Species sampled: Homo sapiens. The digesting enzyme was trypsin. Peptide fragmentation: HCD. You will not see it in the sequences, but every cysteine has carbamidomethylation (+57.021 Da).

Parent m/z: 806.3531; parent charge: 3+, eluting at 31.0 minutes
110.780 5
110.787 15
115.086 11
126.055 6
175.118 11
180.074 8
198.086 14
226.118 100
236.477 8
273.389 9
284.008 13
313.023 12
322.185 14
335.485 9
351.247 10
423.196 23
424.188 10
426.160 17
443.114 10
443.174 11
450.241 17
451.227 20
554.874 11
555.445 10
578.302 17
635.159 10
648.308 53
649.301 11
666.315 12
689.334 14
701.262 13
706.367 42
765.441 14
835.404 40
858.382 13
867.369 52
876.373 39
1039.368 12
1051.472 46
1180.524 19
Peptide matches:
* QSPQPQPGSSDQESEEQQQFR - highly likely, 90%
Molecular formula: C98H149N31O41
Matched intensity: 71%
Bonds covered: 9 of 20
Order not shown by the fragments: Q1-Q6, P7-Q12, S14-E15
Fragment assignments: y1 (175.118), y2 (322.185), y3 (450.241), y4 (578.302), y5 (706.367), y6 (835.404), y8 (1051.472), y9 (1180.524), y15^2 (876.373), b6 (666.315), y5-NH3 (689.334), y15-H2O^2 (867.369), b2-H2O (198.086), b4-H2O (423.196), b4-NH3 (424.188), b6-H2O (648.308), b6-NH3 (649.301), int PQ (226.118), int PQPQ (451.227)